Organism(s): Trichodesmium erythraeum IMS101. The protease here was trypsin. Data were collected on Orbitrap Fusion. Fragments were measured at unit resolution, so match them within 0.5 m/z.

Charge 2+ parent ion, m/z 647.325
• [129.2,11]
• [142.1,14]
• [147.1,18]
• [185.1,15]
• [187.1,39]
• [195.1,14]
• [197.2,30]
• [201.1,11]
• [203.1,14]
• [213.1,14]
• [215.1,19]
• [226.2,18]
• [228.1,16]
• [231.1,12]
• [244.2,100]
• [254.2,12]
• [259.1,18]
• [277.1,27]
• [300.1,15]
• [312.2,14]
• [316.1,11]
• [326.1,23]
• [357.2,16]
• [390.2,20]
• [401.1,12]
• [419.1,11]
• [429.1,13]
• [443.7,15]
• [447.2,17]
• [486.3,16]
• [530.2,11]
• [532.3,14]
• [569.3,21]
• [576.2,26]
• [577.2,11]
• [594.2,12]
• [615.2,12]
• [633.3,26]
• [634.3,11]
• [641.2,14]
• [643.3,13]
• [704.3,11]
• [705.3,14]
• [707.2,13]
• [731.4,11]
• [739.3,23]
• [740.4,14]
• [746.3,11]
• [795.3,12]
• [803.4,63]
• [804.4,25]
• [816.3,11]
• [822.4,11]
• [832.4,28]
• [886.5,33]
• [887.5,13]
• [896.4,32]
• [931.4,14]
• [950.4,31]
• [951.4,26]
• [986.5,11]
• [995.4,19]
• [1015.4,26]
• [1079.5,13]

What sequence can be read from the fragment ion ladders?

Since the precursor at m/z 647.325 has charge 2+, its neutral mass is 1292.635 Da.

y series (read from the C-terminus; start 19.018, water plus a proton):
y1 147.1: +128.1 = K/Q
y2 244.2: +97.1 = P
y3 357.2: +113.0 = L/I
y4 486.3: +129.1 = E
y5 633.3: +147.0 = maybe F, or M(+15.99)
y6 746.3: +113.0 = L/I
y7 803.4: +57.1 = G
y8 950.4: +147.0 = maybe F, or M(+15.99)
y9 1079.5: +129.1 = E
Remainder from the last y ion to MH+: 214.1 = perhaps D + V, or L/I + T (order unknown)

These singly charged ions give only part of the sequence: (214.1 Da)E(147.0 Da)GL(147.0 Da)ELP(K/Q). L stands for leucine or isoleucine, which have the same mass.

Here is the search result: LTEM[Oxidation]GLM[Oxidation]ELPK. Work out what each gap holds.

- LT: calculated 214.132, observed 214.1
- M[Oxidation]: calculated 147.035, observed 147.0
- M[Oxidation]: calculated 147.035, observed 147.0
The whole peptide comes to 1292.636 Da, against 1292.635 measured.

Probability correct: 0.99
Interpreted peaks: 129.2 is y(1)-H2O; 147.1 is y(1); 187.1 is a(2); 197.2 is b(2)-H2O; 215.1 is b(2); 226.2 is y(2)-H2O; 244.2 is y(2); 316.1 is a(3); 326.1 is b(3)-H2O; 357.2 is y(3); 486.3 is y(4); 530.2 is b(5)-H2O; 633.3 is y(5); 634.3 is y(5) 13C; 643.3 is b(6)-H2O; 746.3 is y(6); 803.4 is y(7); 804.4 is y(7) 13C; 950.4 is y(8); 1079.5 is y(9)